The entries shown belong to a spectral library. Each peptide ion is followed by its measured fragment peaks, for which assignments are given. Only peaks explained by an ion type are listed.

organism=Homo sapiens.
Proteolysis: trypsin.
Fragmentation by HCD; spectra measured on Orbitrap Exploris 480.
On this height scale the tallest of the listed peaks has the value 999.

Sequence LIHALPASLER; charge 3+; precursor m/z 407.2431
```text
(175.119,268) y1
(199.180,177) a2
(227.176,129) b2
(304.161,371) y2
(322.187,173) internal IHA
(327.682,139) y6-H2O²⁺
(336.688,300) y6²⁺
(364.234,252) b3
(417.246,283) y3
(435.271,626) b4
(504.277,999) y4
(548.355,820) b5
(575.314,341) y5
(672.367,202) y6
(716.443,109) b7
```
Match confidence: secure

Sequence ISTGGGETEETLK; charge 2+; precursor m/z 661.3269
```text
(129.102,204) y1-H2O
(147.113,151) y1
(173.128,395) a2
(183.113,147) b2-H2O
(189.087,203) internal ST
(201.123,511) b2
(284.160,199) b3-H2O
(490.288,133) y4
(510.746,164) y10²⁺
(552.264,798) y11-H2O²⁺
(561.270,545) y11²⁺
(619.328,107) y5
(720.377,258) y6
(906.439,392) y8
(963.464,540) y9
(1020.483,999) y10
(1103.516,123) y11-H2O
(1121.529,978) y11
(1190.554,125) y12-H2O
```
Match confidence: secure

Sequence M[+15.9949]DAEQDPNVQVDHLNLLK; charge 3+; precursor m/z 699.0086
```text
(129.102,220) y1-H2O
(130.086,158) y1-NH3
(147.113,294) y1
(199.071,165) b2-CH4SO
(212.103,242) internal PN
(244.092,110) internal QD
(245.058,69) b2-H2O
(258.108,87) internal EQ
(260.197,84) y2
(263.069,805) b2
(270.108,149) b3-CH4SO
(311.171,117) internal PNV
(316.096,90) b3-H2O
(327.130,82) internal DPN
(334.106,563) b3
(444.172,85) internal DAEQ
(463.149,227) b4
(487.323,105) y4
(600.408,74) y5
(642.236,86) b6-CH4SO
(653.325,101) internal PNVQVD
(677.676,203) prec-CH4SO³⁺
(686.884,63) y12-NH3²⁺
(693.336,121) prec-NH3³⁺
(695.395,999) y12²⁺
(706.233,235) b6
(737.466,85) y6
(752.909,297) y13²⁺
(808.426,379) y14-NH3²⁺
(816.938,177) y14²⁺
(852.491,329) y7
(872.953,192) y15-NH3²⁺
(881.460,228) y15²⁺
(881.959,269) y15²⁺ 13C
(908.467,83) y16-NH3²⁺
(916.977,307) y16²⁺
(917.331,125) b8
(951.561,351) y8
(965.978,62) y17-NH3²⁺
(974.489,67) y17²⁺
(974.993,143) y17²⁺ 13C
(1062.600,128) y9-NH3
(1079.620,378) y9
(1178.688,134) y10
```
Match confidence: secure

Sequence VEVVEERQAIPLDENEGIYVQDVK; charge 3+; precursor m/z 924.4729
```text
(129.102,29) y1-H2O
(136.076,31) imm. Y
(147.113,55) y1
(171.149,105) internal VV-CO
(183.149,87) internal IP-CO
(199.144,42) internal VV
(201.123,75) a2
(211.144,43) internal IP
(229.118,252) b2
(244.093,29) internal EN
(245.077,35) internal DE
(246.181,65) y2
(326.171,114) internal PLD
(328.187,113) b3
(361.208,68) y3
(455.214,55) internal PLDE
(485.254,100) b8²⁺
(489.267,69) y4
(506.225,29) internal YVQD
(520.772,158) b9²⁺
(569.257,46) internal PLDEN
(577.314,32) b10²⁺
(588.335,75) y5
(698.297,104) internal PLDENE
(751.398,199) y6
(801.390,75) y14-NH3²⁺
(809.901,541) y14²⁺
(864.481,59) y7
(866.445,29) y15²⁺
(921.504,226) y8
(1040.537,286) b9
(1044.042,48) y18²⁺
(1050.546,82) y9
(1125.627,121) a10
(1153.621,999) b10
(1164.584,95) y10
(1173.086,66) y20²⁺
```
Match confidence: secure

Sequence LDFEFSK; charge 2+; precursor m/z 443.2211
```text
(120.081,500) imm. F
(129.102,271) y1-H2O
(130.086,154) y1-NH3
(147.113,270) y1
(201.123,420) a2
(229.118,274) b2
(234.145,325) y2
(381.213,426) y3
(392.146,154) internal DFE
(492.245,66) y4-H2O
(510.256,197) y4
(657.324,712) y5
(754.340,101) y6-H2O
(772.350,999) y6
```
Match confidence: secure